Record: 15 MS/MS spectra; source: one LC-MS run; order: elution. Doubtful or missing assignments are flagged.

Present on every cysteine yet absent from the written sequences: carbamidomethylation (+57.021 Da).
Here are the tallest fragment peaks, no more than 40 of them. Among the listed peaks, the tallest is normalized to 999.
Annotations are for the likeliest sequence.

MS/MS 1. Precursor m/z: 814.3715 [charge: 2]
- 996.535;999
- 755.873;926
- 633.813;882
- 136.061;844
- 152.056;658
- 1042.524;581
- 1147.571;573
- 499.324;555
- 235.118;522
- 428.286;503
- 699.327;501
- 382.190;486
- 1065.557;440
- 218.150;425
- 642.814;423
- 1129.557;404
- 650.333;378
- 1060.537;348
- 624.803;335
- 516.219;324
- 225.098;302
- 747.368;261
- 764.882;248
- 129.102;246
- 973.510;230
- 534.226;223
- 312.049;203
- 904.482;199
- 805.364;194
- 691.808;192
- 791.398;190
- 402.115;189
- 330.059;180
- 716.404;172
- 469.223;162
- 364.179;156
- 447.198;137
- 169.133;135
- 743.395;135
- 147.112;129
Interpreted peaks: 129.102 y1-H2O, 147.112 y1, 218.150 y2, 402.115 int PHS[+79.9663], 428.286 y4, 447.198 b4-H2O, 499.324 y5, 516.219 b10-H3PO4^2, 534.226 b5-H3PO4, 650.333 y13-H3PO4^2, 699.327 y13^2, 743.395 y7, 805.364 precursor-H2O^2, 996.535 y10, 1065.557 y11-H3PO4
Proposed peptides:
- ETPHS[+79.9663]PGVEDAPIAK [confident]
Protein: LIM domain and actin-binding protein 1 (LIMA1, Q9UHB6)
Organism: Homo sapiens

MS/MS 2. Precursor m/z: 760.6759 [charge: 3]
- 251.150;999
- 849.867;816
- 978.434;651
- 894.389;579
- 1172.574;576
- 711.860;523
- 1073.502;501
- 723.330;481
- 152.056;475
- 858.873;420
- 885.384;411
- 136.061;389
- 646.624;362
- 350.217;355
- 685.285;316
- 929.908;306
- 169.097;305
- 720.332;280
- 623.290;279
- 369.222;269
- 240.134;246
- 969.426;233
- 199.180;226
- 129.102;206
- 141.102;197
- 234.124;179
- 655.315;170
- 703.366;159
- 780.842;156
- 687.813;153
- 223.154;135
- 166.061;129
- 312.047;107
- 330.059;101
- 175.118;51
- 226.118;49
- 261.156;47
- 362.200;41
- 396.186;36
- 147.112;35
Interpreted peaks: 175.118 y1, 199.180 a2, 240.134 int PAA, 369.222 y3, 623.290 y12^2, 685.285 y20^3, 687.813 y13^2, 720.332 b7, 723.330 y14^2, 780.842 y15^2, 858.873 y17-H3PO4^2, 894.389 y18-H3PO4^2, 929.908 y19-H3PO4^2, 978.434 y20-H3PO4^2
Proposed peptides:
- LLPAASS[+79.9663]DAESGTGSSDREPPR [tentative]
- LLPAAS[+79.9663]SDAESGTGSSDREPPR [tentative]
Protein: Microtubule cross-linking factor 1 (MTCL1, Q9Y4B5)
Organism: Homo sapiens

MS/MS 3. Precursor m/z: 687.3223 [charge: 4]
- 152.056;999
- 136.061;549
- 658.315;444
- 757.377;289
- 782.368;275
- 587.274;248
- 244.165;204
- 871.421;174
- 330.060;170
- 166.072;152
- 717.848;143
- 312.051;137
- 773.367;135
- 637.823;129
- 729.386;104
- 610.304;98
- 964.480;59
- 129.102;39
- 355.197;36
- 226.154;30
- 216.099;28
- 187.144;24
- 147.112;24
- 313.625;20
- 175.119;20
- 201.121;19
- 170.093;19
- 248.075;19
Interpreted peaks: 129.102 y1-H2O, 147.112 y1, 216.099 int NT, 226.154 y2-H2O, 244.165 y2, 355.197 y3-H2O, 587.274 b5, 610.304 y11-H3PO4^2, 658.315 b6, 717.848 y13-H3PO4^2, 729.386 a7, 757.377 b7, 782.368 y14-H3PO4^2, 871.421 b8, 964.480 y8
Proposed peptides:
- RLDSDAVNTIESQSVS[+79.9663]PDHNKEPK [leaning]
- RLDSDAVNTIESQS[+79.9663]VSPDHNKEPK [doubtful]
Protein: tRNA dimethylallyltransferase (TRIT1, Q9H3H1)
Organism: Homo sapiens

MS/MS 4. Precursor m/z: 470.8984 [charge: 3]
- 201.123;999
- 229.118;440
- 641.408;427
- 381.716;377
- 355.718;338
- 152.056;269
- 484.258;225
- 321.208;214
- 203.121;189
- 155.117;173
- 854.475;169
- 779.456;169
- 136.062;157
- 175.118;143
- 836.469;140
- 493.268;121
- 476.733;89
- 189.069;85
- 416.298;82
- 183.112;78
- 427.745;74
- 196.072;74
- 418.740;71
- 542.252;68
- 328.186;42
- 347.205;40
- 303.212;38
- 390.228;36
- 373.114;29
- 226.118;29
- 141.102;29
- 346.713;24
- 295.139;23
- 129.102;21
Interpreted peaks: 175.118 y1, 189.069 int MG, 201.123 a2, 226.118 int PQ, 229.118 b2, 303.212 y2, 321.208 y5^2, 328.186 b3, 355.718 y6-H3PO4^2, 416.298 y3, 427.745 y8-H3PO4^2, 476.733 y8^2, 493.268 y9-H3PO4^2, 542.252 y9^2, 641.408 y5, 854.475 y8-H3PO4
Proposed peptides:
- DLVMGSS[+79.9663]PQLKR [fairly confident]
Protein: Ankyrin repeat domain-containing protein SOWAHC (SOWAHC, Q53LP3)
Organism: Homo sapiens

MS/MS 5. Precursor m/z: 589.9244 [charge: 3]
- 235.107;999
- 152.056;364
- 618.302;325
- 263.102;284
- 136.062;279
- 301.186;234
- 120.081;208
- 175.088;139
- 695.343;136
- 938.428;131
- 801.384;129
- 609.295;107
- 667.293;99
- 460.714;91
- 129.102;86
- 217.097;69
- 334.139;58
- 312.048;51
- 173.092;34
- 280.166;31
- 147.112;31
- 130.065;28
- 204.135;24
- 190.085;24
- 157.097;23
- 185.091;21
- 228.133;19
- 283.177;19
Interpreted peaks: 120.081 immonium F, 129.102 y1-H2O, 147.112 y1, 157.097 int PS-CO, 173.092 int AT, 185.091 int PS, 204.135 y2, 235.107 a2, 263.102 b2, 283.177 y3-H2O, 301.186 y3, 334.139 b3, 618.302 y12-H3PO4^2, 667.293 y12^2, 938.428 y9-H3PO4
Proposed peptides:
- DFATPSLHTSDQS[+79.9663]PGK [leaning]
- DFATPSLHTS[+79.9663]DQSPGK [doubtful]
- DFATPSLHT[+79.9663]SDQSPGK [doubtful]
Protein: E3 ubiquitin-protein ligase RNF213 (RNF213, Q63HN8)
Organism: Homo sapiens

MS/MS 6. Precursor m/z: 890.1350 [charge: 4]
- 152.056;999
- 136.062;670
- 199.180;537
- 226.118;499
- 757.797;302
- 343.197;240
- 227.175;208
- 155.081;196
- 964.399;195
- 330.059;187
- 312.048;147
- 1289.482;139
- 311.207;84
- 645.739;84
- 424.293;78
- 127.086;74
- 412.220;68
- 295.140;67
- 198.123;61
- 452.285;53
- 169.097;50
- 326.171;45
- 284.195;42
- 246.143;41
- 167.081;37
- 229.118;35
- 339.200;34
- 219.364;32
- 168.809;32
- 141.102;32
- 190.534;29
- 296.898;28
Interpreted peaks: 199.180 a2, 226.118 int GPA, 227.175 b2, 229.118 y2-NH3, 246.143 y2, 284.195 b3, 326.171 y3-NH3, 339.200 int LGPA, 343.197 y3, 412.220 y4-H3PO4, 424.293 a5, 452.285 b5, 964.399 y17-H2O^2, 1289.482 y11-NH3
Proposed peptides:
- LLGPAPEDDGGHNDHSQPQASQDQDSHTLS[+79.9663]PQV [doubtful]
- LLGPAPEDDGGHNDHSQPQASQDQDS[+79.9663]HTLSPQV [doubtful]
- LLGPAPEDDGGHNDHS[+79.9663]QPQASQDQDSHTLSPQV [doubtful]
- LLGPAPEDDGGHNDHSQPQAS[+79.9663]QDQDSHTLSPQV [doubtful]

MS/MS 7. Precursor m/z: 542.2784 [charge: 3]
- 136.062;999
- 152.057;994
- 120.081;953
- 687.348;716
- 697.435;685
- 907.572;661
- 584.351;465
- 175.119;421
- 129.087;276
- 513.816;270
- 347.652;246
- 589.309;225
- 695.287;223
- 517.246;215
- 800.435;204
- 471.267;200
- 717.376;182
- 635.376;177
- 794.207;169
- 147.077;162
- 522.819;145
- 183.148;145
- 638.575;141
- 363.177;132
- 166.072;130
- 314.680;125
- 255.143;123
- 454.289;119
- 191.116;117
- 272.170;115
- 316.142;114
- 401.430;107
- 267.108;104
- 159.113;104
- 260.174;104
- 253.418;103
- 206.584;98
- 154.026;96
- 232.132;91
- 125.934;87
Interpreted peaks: 147.077 a2, 175.119 y1, 255.143 y2-NH3, 272.170 y2, 363.177 int PQH, 454.289 y8^2, 471.267 y4, 522.819 y9^2, 584.351 y5, 635.376 y11^2, 697.435 y6, 907.572 y8
Proposed peptides:
- SST[+79.9663]PQHPLLLAQPR [tentative]
- SS[+79.9663]TPQHPLLLAQPR [doubtful]
- S[+79.9663]STPQHPLLLAQPR [doubtful]
Protein: Histone-lysine N-methyltransferase, H3 lysine-79 specific (DOT1L, Q8TEK3)
Organism: Homo sapiens

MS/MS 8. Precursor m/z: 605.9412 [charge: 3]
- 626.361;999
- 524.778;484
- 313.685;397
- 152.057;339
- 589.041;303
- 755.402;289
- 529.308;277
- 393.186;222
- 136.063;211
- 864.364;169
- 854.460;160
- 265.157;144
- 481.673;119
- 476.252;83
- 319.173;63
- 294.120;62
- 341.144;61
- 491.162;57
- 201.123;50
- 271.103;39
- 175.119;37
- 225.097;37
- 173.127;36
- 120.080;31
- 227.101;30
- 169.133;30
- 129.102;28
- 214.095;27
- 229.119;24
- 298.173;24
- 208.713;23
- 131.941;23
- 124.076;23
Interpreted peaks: 173.127 int LS-CO, 175.119 y1, 201.123 int LS, 225.097 b2, 227.101 int PE, 229.119 int VE, 265.157 y5^2, 294.120 b3-H3PO4, 298.173 int PLS, 313.685 y6^2, 319.173 y3, 341.144 int PEN, 393.186 b4-H3PO4, 481.673 b8^2, 491.162 b4, 529.308 y5, 626.361 y6, 755.402 y7, 864.364 b8-H3PO4
Proposed peptides:
- SHS[+79.9663]VPENMVEPPLSGR [fairly confident]
- S[+79.9663]HSVPENMVEPPLSGR [doubtful]
Protein: Pleckstrin homology domain-containing family G member 3 (PLEKHG3, A1L390)
Organism: Homo sapiens

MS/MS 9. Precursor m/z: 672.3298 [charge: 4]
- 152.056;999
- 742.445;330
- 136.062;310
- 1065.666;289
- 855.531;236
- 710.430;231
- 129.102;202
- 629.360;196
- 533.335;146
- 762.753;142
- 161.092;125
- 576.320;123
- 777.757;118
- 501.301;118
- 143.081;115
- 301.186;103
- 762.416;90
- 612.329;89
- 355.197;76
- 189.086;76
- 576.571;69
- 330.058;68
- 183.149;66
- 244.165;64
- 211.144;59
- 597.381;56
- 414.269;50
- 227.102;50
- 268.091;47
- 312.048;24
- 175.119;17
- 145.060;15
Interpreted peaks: 129.102 y1-H2O, 161.092 a2, 183.149 int PL-CO, 189.086 b2, 211.144 int PL, 227.102 int PE, 244.165 y2, 301.186 y3, 355.197 int KPE, 414.269 y4, 501.301 y5, 533.335 y10^2, 597.381 y11^2, 612.329 y6-NH3, 629.360 y6, 710.430 y13^2, 742.445 y7, 855.531 y8, 1065.666 y10
Proposed peptides:
- TSS[+79.9663]S[+79.9663]ETEEKKPEKPLILQSLGPK [tentative]
- TSS[+79.9663]SET[+79.9663]EEKKPEKPLILQSLGPK [doubtful]
- TSSS[+79.9663]ET[+79.9663]EEKKPEKPLILQSLGPK [doubtful]

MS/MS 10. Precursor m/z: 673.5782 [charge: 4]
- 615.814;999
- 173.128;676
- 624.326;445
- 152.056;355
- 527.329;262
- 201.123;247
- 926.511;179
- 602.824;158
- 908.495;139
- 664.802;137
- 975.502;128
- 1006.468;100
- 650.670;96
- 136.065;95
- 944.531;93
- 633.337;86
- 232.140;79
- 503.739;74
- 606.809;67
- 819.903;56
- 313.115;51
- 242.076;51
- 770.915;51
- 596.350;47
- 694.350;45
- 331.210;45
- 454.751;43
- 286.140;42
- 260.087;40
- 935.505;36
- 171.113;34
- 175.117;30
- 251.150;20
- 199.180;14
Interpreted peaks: 173.128 a2, 175.117 y1, 201.123 b2, 232.140 y2, 242.076 int GDS-H2O, 260.087 int GDS, 286.140 int LGD, 331.210 y3, 454.751 y9-H3PO4^2, 503.739 y9^2, 527.329 y5, 596.350 y6-H3PO4, 819.903 y15-H3PO4^2, 908.495 y9-H3PO4, 975.502 y18-H3PO4^2, 1006.468 y9
Proposed peptides:
- SLLGDSAPTLHLNKGT[+79.9663]PSQS[+79.9663]PVVGR [leaning]
- SLLGDSAPT[+79.9663]LHLNKGTPSQS[+79.9663]PVVGR [doubtful]
- SLLGDS[+79.9663]APTLHLNKGTPSQS[+79.9663]PVVGR [doubtful]
Protein: Arf-GAP domain and FG repeat-containing protein 1 (AGFG1, P52594)
Organism: Homo sapiens

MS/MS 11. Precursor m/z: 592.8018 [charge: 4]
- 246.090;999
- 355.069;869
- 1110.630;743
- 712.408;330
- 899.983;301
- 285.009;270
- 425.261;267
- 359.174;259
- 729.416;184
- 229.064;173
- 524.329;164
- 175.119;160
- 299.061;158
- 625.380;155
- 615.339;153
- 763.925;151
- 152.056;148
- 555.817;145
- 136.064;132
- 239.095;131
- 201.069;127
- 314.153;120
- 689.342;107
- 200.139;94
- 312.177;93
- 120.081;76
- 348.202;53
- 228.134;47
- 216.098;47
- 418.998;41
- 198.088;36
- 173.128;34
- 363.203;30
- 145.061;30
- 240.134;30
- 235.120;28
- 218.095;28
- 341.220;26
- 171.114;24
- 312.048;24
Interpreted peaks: 145.061 int GS, 171.114 int LG, 175.119 y1, 198.088 int SQ-H2O, 200.139 int NI-CO, 216.098 int SQ, 218.095 a2, 228.134 int NI, 229.064 b2-NH3, 235.120 int HP, 246.090 b2, 312.177 y2, 341.220 int NIL, 348.202 int PLH, 359.174 b3, 425.261 y3, 524.329 y4, 555.817 y10^2, 615.339 y11-H2O^2, 625.380 y5, 712.408 y6, 729.416 y13^2, 763.925 y14-H3PO4^2, 899.983 y17-H3PO4^2, 1110.630 y10
Proposed peptides:
- MNILGSQS[+79.9663]PLHPSTLSTVIHR [fairly confident]
Protein: Growth factor receptor-bound protein 10 (GRB10, Q13322)
Organism: Homo sapiens

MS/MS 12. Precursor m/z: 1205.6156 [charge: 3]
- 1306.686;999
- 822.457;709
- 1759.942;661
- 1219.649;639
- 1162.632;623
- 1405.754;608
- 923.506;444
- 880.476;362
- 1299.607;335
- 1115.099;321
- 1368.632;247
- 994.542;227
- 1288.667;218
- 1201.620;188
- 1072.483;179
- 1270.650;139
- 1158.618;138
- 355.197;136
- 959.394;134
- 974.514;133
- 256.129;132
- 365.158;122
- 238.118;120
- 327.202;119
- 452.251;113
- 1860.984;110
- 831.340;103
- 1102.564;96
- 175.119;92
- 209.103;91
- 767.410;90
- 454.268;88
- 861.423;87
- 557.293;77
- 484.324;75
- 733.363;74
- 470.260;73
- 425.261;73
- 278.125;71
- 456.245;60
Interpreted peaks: 175.119 y1, 209.103 b2, 238.118 int PAS-H2O, 256.129 int PAS, 278.125 b3-H2O, 355.197 int AVSP, 365.158 b4-H3PO4, 425.261 y3, 454.268 int PTGVV, 470.260 int PGTLT, 733.363 b8-H3PO4, 822.457 y7, 831.340 b8, 861.423 b9-H3PO4, 880.476 y18^2, 923.506 y8, 959.394 b9, 974.514 b10-H3PO4, 994.542 y9, 1072.483 b10, 1102.564 b12-H3PO4, 1115.099 y23^2, 1158.618 y24^2, 1162.632 y11, 1219.649 y12, 1288.667 b14-H3PO4, 1299.607 b13, 1306.686 y13, 1368.632 b14-H2O, 1405.754 y14, 1759.942 y18, 1860.984 y19
Proposed peptides:
- AHSS[+79.9663]PASLQLGAVSPGTLTPTGVVSGPAATPTAQHLR [leaning]
- AHS[+79.9663]SPASLQLGAVSPGTLTPTGVVSGPAATPTAQHLR [doubtful]
- AHSSPAS[+79.9663]LQLGAVSPGTLTPTGVVSGPAATPTAQHLR [doubtful]
Protein: Transcriptional coactivator YAP1 (YAP1, P46937)
Organism: Homo sapiens

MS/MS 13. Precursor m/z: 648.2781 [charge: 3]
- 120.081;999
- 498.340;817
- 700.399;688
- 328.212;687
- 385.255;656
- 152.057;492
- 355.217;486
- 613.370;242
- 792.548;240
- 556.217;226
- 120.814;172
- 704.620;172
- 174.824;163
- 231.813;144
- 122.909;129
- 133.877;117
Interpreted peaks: 120.081 immonium F, 385.255 y3, 498.340 y4, 556.217 b5-H3PO4, 613.370 y5, 700.399 y6
Proposed peptides:
- WS[+79.9663]GNEPTDEFSDLPLR [fairly confident]
- WSGNEPT[+79.9663]DEFSDLPLR [doubtful]
Protein: DISP complex protein LRCH3 (LRCH3, Q96II8)
Organism: Homo sapiens

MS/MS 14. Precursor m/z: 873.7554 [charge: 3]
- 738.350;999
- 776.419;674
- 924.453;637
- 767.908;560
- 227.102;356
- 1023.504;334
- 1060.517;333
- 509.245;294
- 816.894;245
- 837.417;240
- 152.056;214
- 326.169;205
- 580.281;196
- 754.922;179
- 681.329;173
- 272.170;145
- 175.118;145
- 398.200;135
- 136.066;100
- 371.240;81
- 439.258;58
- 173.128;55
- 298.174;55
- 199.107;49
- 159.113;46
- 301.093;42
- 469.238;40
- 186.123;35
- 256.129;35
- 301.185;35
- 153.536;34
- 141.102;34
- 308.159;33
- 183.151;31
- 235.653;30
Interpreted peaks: 175.118 y1, 199.107 int PT, 227.102 int PE, 308.159 int PEV-H2O, 326.169 int PEV, 509.245 y4, 580.281 y5, 681.329 y6, 738.350 y7, 837.417 y8, 924.453 y9, 1060.517 b10-H3PO4
Proposed peptides:
- TLCGT[+79.9663]PTYLAPEVLVSVGTAGYNR [tentative]
- T[+79.9663]LCGTPTYLAPEVLVSVGTAGYNR [doubtful]
- TLCGTPT[+79.9663]YLAPEVLVSVGTAGYNR [doubtful]
Protein: Serine/threonine-protein kinase Chk2 (CHEK2, O96017)
Organism: Homo sapiens

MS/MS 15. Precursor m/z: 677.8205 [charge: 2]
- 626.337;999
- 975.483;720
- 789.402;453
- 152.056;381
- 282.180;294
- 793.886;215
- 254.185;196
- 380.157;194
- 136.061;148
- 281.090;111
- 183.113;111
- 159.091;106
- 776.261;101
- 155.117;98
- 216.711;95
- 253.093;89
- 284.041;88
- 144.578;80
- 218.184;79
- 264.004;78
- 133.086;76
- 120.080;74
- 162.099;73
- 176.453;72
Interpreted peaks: 159.091 immonium W, 183.113 b2-H3PO4, 253.093 a2, 281.090 b2, 282.180 b3-H3PO4, 380.157 b3, 626.337 y5, 789.402 y6, 975.483 y7
Proposed peptides:
- S[+79.9663]IVWYPPWAR [fairly confident]
Protein: Armadillo repeat-containing X-linked protein 3 (ARMCX3, Q9UH62)
Organism: Homo sapiens

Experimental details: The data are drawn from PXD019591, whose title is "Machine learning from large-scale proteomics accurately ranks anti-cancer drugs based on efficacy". Taxon: Homo sapiens. Sample conditions: material: cancer cell line. Proteolytic enzyme: trypsin. What were the spectra measured on? Q Exactive Plus.